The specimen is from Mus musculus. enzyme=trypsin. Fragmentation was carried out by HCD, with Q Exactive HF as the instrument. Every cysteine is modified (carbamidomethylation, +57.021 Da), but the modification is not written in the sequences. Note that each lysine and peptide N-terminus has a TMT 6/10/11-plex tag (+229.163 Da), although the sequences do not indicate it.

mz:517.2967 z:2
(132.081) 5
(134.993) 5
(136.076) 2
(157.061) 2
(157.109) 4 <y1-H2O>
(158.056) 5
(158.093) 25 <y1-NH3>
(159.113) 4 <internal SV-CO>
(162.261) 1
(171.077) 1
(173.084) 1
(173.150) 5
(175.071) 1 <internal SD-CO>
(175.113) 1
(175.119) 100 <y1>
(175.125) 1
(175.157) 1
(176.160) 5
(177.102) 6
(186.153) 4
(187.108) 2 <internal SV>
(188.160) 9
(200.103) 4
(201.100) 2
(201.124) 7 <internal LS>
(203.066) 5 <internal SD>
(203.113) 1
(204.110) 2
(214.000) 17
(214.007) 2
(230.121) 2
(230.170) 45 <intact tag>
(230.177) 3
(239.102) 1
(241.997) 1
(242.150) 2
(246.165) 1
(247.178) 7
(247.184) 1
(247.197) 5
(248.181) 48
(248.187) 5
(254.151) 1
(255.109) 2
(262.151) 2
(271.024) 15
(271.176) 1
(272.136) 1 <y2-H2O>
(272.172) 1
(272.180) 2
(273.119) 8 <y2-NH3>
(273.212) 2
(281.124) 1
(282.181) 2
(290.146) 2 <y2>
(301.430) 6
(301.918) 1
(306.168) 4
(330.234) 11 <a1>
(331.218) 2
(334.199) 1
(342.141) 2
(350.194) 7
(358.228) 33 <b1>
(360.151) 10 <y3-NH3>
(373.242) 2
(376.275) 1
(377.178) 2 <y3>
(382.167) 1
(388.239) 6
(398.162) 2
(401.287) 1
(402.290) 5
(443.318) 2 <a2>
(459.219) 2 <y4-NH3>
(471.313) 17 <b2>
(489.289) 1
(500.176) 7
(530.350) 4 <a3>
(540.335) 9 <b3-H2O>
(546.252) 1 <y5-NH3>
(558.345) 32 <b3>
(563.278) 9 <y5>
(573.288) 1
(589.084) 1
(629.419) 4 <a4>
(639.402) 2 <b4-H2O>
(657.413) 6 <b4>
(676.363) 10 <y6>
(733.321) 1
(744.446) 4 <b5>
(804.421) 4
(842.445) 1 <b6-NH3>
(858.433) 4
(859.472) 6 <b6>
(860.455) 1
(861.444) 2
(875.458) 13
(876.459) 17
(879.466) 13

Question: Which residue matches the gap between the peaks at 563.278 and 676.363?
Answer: Subtraction gives 113.085, which matches the residue mass of leucine or isoleucine (L/I) (113.084).

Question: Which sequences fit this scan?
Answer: QLSVSDR
Est. probability: 99%

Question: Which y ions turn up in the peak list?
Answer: y1, y2, y3, y5 and y6.